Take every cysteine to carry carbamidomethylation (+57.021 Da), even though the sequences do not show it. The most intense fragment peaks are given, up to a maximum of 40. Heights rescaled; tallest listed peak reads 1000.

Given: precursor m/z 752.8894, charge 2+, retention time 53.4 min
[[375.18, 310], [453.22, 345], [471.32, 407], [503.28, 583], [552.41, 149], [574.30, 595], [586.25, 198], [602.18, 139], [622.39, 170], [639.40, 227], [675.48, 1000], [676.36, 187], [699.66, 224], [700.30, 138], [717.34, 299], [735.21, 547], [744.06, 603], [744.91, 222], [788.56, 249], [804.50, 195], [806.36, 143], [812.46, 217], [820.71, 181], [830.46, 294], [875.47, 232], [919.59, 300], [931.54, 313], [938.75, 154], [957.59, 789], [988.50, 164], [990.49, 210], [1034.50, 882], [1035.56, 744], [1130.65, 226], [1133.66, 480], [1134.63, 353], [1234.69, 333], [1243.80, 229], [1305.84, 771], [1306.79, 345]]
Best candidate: AQATVDMLTAQIDK - 99%
Modifications: none
Formula: C63H109N17O23S
Error: +2.6 ppm
Explained intensity: 68%
Cleavages seen: 11 of 13
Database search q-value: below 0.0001
Neutral mass: 1503.764 Da
Order not fixed by the main ion series: A1-Q2, D13-K14
What each peak is: {"375.18": "y3", "453.22": "b5-H2O", "471.32": "b5", "503.28": "y4", "574.30": "y5", "586.25": "b6", "675.48": "y6", "676.36": "y6 M+1", "700.30": "b7-NH3", "717.34": "b7", "744.06": "prec-H2O++", "788.56": "y7", "812.46": "b8-H2O", "830.46": "b8", "919.59": "y8", "931.54": "b9", "1034.50": "y9", "1130.65": "b11", "1133.66": "y10", "1134.63": "y10 M+1", "1234.69": "y11", "1243.80": "b12", "1305.84": "y12", "1306.79": "y12 M+1"}

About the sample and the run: Biological source: Cutibacterium granulosum DSM 20700. Proteins were cut into peptides with trypsin. Acquisition: CID on Orbitrap Fusion Lumos. Fragment masses are of low resolution, good to about 0.5 m/z.